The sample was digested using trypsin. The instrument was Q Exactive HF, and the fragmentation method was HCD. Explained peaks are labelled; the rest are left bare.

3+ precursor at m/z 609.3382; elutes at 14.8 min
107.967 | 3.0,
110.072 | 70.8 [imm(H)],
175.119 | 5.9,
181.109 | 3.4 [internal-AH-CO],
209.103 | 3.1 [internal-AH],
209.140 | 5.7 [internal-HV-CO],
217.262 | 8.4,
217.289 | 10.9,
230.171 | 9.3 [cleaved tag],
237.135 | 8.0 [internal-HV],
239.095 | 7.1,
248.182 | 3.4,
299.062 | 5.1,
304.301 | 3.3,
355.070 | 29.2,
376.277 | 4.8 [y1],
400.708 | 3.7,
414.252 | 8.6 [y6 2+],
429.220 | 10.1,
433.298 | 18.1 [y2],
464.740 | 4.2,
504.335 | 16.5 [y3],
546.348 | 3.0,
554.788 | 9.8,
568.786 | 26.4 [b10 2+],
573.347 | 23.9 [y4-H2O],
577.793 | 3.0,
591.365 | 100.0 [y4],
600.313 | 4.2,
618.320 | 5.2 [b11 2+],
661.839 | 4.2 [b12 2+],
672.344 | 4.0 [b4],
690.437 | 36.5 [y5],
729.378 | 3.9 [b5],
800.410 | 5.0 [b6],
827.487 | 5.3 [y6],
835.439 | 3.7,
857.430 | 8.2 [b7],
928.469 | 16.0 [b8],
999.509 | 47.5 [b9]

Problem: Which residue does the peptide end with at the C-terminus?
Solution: Lysine, K.

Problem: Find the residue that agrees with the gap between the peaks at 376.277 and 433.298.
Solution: A difference of 57.021 is observed; it matches glycine (G), residue mass 57.021.

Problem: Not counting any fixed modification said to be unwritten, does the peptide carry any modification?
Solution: Yes, list a TMT 6/10/11-plex tag on the N-terminus and a TMT 6/10/11-plex tag on K15.

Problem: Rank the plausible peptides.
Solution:
1. (tmt)-NQAEGAGAAHVSAGK(tmt), 99%

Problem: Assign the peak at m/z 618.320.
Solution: The annotation at m/z 618.320 is b11 2+, which stands for the first 11 residues (NQAEGAGAAHV), charge 2+.

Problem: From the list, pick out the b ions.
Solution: b4, b5, b6, b7, b8, b9, b10, b11 and b12.